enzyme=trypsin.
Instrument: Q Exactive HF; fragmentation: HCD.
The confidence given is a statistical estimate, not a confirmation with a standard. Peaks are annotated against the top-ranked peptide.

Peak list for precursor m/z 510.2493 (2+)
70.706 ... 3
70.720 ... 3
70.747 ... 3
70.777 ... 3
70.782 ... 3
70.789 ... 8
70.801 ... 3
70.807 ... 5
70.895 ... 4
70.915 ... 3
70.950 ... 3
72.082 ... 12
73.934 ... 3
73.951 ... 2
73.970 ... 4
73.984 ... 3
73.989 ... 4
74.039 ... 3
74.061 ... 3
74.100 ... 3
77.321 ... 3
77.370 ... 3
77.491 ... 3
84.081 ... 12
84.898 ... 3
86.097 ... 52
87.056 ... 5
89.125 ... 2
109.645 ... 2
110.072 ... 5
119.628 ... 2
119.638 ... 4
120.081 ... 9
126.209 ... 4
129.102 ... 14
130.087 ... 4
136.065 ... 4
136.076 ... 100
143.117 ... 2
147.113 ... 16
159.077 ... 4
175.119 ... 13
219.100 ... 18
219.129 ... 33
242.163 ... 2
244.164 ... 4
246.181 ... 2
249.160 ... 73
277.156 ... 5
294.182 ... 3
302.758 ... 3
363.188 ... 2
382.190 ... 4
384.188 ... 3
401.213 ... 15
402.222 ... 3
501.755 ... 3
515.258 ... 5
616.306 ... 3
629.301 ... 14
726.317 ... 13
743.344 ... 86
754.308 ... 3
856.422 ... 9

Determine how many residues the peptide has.
It contains 8 residues.

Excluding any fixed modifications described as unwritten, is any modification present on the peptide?
None.

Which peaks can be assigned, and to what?
175.119 [y1 +R], 401.213 [y3 +PE], 515.258 [y4 +N], 629.301 [y5 +N], 743.344 [y6 +N], 856.422 [y7 +I], 277.156 [b2 +YI], 384.188 [y3-NH3], 726.317 [y6-NH3], 249.160 [a2], 86.097 [imm(L/I)], 87.056 [imm(N)], 136.076 [imm(Y)]

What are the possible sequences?
YINNNPER, 0.99

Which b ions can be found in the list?
b2.

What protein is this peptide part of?
Bent, isoform F (bt, D1YSG0), residues 4448 to 4455.